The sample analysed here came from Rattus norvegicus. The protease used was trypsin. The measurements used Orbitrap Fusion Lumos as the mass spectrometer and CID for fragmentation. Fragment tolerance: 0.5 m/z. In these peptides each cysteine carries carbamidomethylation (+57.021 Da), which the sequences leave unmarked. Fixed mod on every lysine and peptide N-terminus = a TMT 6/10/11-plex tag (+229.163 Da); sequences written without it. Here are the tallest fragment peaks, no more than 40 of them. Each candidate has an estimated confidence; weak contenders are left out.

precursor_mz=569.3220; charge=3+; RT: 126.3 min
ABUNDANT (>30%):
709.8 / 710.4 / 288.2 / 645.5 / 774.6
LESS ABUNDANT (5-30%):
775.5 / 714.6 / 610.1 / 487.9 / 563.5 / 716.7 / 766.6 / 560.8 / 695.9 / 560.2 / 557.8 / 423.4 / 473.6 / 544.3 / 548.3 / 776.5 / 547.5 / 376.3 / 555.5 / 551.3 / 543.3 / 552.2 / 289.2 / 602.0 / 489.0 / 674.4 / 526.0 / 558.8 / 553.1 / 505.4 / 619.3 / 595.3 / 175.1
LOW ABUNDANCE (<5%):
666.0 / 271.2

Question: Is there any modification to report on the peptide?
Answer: The answer is no.

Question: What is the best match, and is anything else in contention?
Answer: EKEELMAELR (prob. 0.99)

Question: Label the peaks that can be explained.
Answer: {"y(1)": 175.1, "y(2)-NH3": 271.2, "y(2)": 288.2, "b(3) 2+": 423.4, "b(4) 2+": 487.9, "b(5) 2+": 544.3, "precursor-H2O 3+": 563.5, "b(6) 2+": 610.1, "y(5)": 619.3, "b(7) 2+": 645.5, "y(9) 2+": 674.4, "b(8) 2+": 709.8, "b(2)": 716.7, "b(9) 2+": 766.6}

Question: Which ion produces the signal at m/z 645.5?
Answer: The peak at m/z 645.5 belongs to b(7) 2+, i.e. the first 7 residues (EKEELMA), charge 2+.

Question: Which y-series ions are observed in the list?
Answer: y1, y2, y5 and y9.

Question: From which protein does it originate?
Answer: Lys-63-specific deubiquitinase BRCC36 (Brcc3, B2RYM5), residues 279 to 288.

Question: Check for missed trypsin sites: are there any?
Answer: It contains 1, located after K2.